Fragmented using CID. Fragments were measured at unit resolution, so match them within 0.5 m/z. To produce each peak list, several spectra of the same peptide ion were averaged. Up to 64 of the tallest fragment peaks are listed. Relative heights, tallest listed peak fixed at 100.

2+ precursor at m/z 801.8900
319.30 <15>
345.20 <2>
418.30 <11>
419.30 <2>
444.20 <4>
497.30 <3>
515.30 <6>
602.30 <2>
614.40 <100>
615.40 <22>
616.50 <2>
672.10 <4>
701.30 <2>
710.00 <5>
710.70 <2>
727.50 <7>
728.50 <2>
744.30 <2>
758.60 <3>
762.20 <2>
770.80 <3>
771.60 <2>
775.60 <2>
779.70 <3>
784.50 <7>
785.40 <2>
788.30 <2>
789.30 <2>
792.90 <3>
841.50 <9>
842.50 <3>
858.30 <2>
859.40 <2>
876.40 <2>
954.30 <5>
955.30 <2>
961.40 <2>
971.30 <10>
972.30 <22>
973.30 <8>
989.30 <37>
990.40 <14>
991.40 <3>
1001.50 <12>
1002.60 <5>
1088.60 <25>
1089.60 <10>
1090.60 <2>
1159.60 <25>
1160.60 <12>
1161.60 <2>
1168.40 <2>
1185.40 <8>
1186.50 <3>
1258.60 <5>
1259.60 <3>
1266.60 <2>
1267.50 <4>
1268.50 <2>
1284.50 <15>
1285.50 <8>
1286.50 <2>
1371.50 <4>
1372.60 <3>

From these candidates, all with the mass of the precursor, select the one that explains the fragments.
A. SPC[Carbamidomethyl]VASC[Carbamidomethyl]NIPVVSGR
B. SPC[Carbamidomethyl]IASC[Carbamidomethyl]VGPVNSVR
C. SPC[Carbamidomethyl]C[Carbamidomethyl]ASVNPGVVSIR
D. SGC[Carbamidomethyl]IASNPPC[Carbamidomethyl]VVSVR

A fits best.

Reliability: 99%
Labelled peaks: 319.30 y3+, 418.30 y4+, 419.30 y4+ M+1, 444.20 b4+, 497.30 b5-H2O+, 515.30 b5+, 602.30 b6+, 614.40 y6+, 615.40 y6+ M+1, 710.00 y13++, 727.50 y7+, 728.50 y7+ M+1, 744.30 b7-H2O+, 758.60 y14++, 762.20 b7+, 792.90 parent-H2O++, 841.50 y8+, 842.50 y8+ M+1, 858.30 b8-H2O+, 859.40 b8-NH3+, 876.40 b8+, 971.30 b9-H2O+, 972.30 b9-NH3+, 973.30 b9-NH3+ M+1, 989.30 b9+, 990.40 b9+ M+1, 1001.50 y9+, 1002.60 y9+ M+1, 1088.60 y10+, 1089.60 y10+ M+1, 1159.60 y11+, 1160.60 y11+ M+1, 1185.40 b11+, 1186.50 b11+ M+1, 1258.60 y12+, 1259.60 y12+ M+1, 1266.60 b12-H2O+, 1267.50 b12-NH3+, 1268.50 b12-NH3+ M+1, 1284.50 b12+, 1285.50 b12+ M+1, 1371.50 b13+, 1372.60 b13+ M+1